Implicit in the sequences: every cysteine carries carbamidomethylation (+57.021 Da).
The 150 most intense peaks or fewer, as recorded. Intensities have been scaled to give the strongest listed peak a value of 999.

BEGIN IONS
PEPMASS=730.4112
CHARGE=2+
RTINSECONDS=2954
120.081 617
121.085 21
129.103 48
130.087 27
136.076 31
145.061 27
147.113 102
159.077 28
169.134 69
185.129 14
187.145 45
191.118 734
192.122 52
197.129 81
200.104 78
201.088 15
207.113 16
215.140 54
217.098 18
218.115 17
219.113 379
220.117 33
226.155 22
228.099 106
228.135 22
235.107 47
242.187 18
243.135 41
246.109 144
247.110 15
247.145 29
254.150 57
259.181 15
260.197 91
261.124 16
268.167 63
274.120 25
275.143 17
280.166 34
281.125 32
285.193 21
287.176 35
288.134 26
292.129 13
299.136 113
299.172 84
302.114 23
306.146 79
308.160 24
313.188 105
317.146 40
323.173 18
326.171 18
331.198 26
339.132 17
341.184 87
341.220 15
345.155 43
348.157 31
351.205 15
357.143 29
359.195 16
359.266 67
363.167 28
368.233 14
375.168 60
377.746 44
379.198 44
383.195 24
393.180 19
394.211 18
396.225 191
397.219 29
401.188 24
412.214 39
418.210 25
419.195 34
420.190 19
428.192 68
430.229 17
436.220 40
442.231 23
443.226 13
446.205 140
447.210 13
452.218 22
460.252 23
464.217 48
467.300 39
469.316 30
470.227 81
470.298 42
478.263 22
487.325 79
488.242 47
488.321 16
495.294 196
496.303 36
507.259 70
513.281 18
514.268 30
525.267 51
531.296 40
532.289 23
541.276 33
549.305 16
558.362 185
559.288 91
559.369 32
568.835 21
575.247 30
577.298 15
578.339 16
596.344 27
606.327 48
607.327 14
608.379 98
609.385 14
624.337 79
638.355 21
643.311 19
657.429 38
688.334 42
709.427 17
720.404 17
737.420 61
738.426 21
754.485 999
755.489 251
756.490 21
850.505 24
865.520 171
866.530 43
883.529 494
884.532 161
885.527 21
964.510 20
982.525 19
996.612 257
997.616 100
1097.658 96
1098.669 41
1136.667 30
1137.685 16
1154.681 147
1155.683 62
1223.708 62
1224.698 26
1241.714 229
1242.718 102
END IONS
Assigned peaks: 147.113: y1 +K | 260.197: y2 +L | 359.266: y3 +V | 487.325: y4 +Q | 558.362: y5 +A | 657.429: y6 +V | 754.485: y7 +P | 377.746: y7²⁺ | 883.529: y8 +E | 996.612: y9 +I | 1097.658: y10 +T | 1154.681: y11 +G | 1241.714: y12 +S | 219.113: b2 +AF | 306.146: b3 +S | 363.167: b4 +G | 464.217: b5 +T | 577.298: b6 +I | 129.103: y1-H2O | 130.087: y1-NH3 | 242.187: y2-H2O | 469.316: y4-H2O | 470.298: y4-NH3 | 865.520: y8-H2O | 1136.667: y11-H2O | 568.835: y11-H2O²⁺ | 1223.708: y12-H2O | 288.134: b3-H2O | 345.155: b4-H2O | 446.205: b5-H2O | 559.288: b6-H2O | 688.334: b7-H2O | 191.118: a2 | 436.220: a5 | 549.305: a6 | 145.061: int SG | 159.077: int GT | 169.134: int PV-CO | 187.145: int TI-CO | 197.129: int PV | 200.104: int AQ | 207.113: int FS-CO | 215.140: int TI | 217.098: int FS-H2O | 228.099: int SGT-H2O | 228.135: int QV | 235.107: int FS | 243.135: int IE | 246.109: int SGT | 268.167: int PVA | 274.120: int FSG-H2O | 292.129: int FSG | 299.172: int VAQ | 308.160: int EPV-H2O | 326.171: int EPV | 341.220: int QVL | 359.195: int SGTI | 393.180: int FSGT | 396.225: int PVAQ | 495.294: int PVAQV | 608.379: int PVAQVL | 120.081: imm. F | 121.085: imm. F 13C | 192.122: a2 13C | 220.117: b2 13C | 247.110: int SGT 13C | 447.210: b5-H2O 13C | 559.369: y5 13C | 609.385: int PVAQVL 13C | 755.489: y7 13C | 756.490: y7 13C2 | 866.530: y8-H2O 13C | 884.532: y8 13C | 997.616: y9 13C | 1098.669: y10 13C | 1155.683: y11 13C | 1242.718: y12 13C
Sequences that fit:
* AFSGTIEPVAQVLK | near certain
Chemical formula: C67H110N16O20
Explained intensity: 77%
Backbone bonds with an ion: 12 of 13
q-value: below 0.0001
Source protein: non-chaperonin molecular chaperone ATPase (FUG_LOCUS257980, A0A2H3GBU1)
Residues: 313-326

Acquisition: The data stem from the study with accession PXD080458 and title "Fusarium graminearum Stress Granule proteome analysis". The biological material was derived from Fusarium graminearum. Protein cleavage by trypsin. The spectra were recorded on Q Exactive.